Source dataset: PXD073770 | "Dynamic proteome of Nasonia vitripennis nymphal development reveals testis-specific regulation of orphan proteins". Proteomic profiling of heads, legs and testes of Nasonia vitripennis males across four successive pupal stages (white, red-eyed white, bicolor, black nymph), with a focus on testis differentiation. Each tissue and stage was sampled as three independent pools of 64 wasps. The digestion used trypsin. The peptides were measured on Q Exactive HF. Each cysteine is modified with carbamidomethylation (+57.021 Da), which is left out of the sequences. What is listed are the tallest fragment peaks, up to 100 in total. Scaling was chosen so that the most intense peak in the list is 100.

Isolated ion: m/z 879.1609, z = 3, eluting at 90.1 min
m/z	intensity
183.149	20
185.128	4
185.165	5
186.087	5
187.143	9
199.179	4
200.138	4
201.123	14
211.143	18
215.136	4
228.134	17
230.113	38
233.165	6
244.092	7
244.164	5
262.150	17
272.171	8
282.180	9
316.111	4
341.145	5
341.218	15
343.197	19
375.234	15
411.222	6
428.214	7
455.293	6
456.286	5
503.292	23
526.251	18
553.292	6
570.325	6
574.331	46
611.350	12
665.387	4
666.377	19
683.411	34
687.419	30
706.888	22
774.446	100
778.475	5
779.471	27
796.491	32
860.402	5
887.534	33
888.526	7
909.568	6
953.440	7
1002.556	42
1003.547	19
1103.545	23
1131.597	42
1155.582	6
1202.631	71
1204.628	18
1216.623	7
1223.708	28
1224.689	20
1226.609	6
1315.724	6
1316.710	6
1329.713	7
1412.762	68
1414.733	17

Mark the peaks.
183.15 -> int PI-CO, 185.13 -> int LA, 186.09 -> int AN, 200.14 -> int LN-CO, 201.12 -> int IS, 211.14 -> int PI, 228.13 -> int LN, 230.11 -> b2, 244.09 -> int NE, 262.15 -> y2, 282.18 -> int PIA, 316.11 -> int AED, 341.15 -> int NEP, 341.22 -> int ILN, 343.20 -> b3, 375.23 -> y3, 411.22 -> int EPIA, 428.21 -> int LANE, 456.29 -> b4, 503.29 -> y4, 526.25 -> int PIAED, 553.29 -> b5-NH3, 570.33 -> b5, 574.33 -> y5, 665.39 -> b6-H2O, 666.38 -> b6-NH3, 683.41 -> b6, 687.42 -> y6, 706.89 -> y13 2+, 774.45 -> y7, 778.48 -> b7-H2O, 779.47 -> b7-NH3, 796.49 -> b7, 887.53 -> y8, 909.57 -> b8, 1002.56 -> y9, 1131.60 -> y10, 1202.63 -> y11, 1223.71 -> b11, 1315.72 -> y12, 1412.76 -> y13

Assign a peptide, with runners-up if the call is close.
TQILNLILANEPIAEDISIAQLSR
Est. probability: 99%
Other contenders: -

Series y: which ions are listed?
y2, y3, y4, y5, y6, y7, y8, y9, y10, y11, y12 and y13.